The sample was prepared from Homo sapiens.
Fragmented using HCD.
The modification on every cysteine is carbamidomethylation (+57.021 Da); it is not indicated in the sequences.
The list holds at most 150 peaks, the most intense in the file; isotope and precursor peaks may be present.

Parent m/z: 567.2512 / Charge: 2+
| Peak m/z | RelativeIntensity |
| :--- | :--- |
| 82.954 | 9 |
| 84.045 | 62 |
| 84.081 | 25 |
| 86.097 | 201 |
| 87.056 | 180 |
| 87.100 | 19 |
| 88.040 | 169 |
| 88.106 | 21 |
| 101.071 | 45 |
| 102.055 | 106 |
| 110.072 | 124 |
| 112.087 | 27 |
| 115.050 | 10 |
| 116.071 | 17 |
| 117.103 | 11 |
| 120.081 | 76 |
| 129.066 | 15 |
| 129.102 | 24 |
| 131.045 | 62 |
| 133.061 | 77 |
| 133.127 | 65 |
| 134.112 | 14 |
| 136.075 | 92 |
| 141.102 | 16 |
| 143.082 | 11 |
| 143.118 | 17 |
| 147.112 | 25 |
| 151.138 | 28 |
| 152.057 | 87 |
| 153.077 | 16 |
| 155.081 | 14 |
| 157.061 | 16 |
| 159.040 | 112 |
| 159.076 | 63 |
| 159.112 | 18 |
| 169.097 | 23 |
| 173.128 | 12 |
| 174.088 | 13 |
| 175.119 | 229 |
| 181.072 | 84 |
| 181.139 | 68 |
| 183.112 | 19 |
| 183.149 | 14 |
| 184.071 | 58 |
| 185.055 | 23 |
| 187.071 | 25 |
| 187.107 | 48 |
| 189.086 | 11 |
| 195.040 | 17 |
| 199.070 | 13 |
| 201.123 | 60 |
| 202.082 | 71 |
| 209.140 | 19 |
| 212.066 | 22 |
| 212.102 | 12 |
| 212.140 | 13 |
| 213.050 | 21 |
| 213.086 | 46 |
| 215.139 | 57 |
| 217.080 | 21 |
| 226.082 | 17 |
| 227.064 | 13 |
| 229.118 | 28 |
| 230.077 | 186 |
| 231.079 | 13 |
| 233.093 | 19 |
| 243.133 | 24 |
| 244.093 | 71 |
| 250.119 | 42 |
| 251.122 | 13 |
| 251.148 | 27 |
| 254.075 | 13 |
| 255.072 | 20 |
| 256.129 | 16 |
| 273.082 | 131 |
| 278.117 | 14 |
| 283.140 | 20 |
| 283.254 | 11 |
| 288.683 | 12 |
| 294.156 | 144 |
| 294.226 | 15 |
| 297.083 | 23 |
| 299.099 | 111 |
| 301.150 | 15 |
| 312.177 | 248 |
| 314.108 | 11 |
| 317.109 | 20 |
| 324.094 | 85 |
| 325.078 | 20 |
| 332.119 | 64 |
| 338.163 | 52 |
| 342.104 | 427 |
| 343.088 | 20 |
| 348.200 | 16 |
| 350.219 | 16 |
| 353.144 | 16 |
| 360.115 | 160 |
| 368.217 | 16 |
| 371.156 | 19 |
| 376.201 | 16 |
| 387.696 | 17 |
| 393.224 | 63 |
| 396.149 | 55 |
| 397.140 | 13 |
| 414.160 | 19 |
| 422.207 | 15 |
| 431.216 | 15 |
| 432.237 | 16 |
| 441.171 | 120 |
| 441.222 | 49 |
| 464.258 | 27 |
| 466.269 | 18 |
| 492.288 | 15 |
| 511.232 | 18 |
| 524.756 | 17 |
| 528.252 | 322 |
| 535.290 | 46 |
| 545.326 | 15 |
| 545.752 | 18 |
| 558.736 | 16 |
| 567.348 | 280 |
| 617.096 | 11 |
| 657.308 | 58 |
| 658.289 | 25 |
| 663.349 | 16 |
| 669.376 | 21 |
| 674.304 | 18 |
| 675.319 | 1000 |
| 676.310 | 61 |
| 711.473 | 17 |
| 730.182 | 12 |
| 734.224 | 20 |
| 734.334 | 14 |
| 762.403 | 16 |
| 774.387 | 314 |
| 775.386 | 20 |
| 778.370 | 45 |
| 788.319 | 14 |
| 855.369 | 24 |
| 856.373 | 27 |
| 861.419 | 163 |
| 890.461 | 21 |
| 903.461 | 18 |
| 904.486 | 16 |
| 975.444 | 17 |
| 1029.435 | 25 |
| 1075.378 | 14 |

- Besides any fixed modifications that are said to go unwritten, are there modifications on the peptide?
  Yes, record carbamylation on the N-terminus.

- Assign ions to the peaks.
  y1: 175.119
y2: 312.177
y3: 441.222
y4: 528.252
y5: 675.319
y5(2+): 338.163
y6: 774.387
y6(2+): 387.696
y7: 861.419
y7(2+): 431.216
b1: 159.040
b2: 273.082
b3: 360.115
y5-18: 657.308
y5-17: 658.289
y7-18(2+): 422.207
b2-18: 255.072
b3-18: 342.104
b3-17: 343.088
b4-18: 441.171
a1: 131.045
a3: 332.119
precursor-17(2+): 558.736
int SV-28: 159.112
int SV-18: 169.097
int NS-28: 174.088
int NS-18: 184.071
int SV: 187.107
int SE-28: 189.086
int SE-18: 199.070
int NS: 202.082
int SE: 217.080
int NSV-18: 283.140
int NSV: 301.150
Imm-E-18: 84.045
Imm-N: 87.056
Imm-D: 88.040
Imm-E: 102.055
Imm-H: 110.072
Imm-R-17: 112.087
Imm-F: 120.081
y6 isotope: 775.386

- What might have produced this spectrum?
  - [+43.0058]-DNSVFSEHR | near certain

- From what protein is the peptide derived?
  Clathrin heavy chain 2 (CLTCL1, P53675), residues 1014 to 1022 (other genes whose proteins hold it: 1).